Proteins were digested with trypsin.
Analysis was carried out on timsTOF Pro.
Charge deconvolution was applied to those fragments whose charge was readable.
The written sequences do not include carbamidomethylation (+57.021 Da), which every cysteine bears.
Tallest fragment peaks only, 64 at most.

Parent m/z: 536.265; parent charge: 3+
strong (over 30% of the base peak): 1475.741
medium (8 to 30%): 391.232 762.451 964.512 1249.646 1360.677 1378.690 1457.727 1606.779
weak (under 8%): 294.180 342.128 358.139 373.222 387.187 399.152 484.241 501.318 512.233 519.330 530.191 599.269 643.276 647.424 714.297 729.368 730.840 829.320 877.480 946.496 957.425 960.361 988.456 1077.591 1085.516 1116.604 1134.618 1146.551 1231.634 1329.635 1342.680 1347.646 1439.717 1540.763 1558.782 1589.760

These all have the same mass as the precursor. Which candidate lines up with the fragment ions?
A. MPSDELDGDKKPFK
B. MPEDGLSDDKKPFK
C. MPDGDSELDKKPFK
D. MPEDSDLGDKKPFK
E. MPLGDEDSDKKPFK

Option B, MPEDGLSDDKKPFK. How many b and y ions does each candidate match? 9 for A, 17 for B, 9 for C, 12 for D and 11 for E.

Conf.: 0.99
Assignments: y2 (294.18); internal PED (342.13); b3 (358.14); y6-NH3++ (373.22); y3 (391.23); internal PEDG (399.15); y4-H2O (501.32); internal PEDGL (512.23); y4 (519.33); b5 (530.19); internal PEDGLS (599.27); b6 (643.28); y5 (647.42); y13-H2O++ (729.37); b13++ (730.84); y6 (762.45); y7 (877.48); y8-H2O (946.50); b9 (960.36); y8 (964.51); y9 (1077.59); y10-H2O (1116.60); y10 (1134.62); y11-H2O (1231.63); y11 (1249.65); y12-H2O (1360.68); y12 (1378.69); y13-H2O (1457.73); y13 (1475.74); prec (1606.78)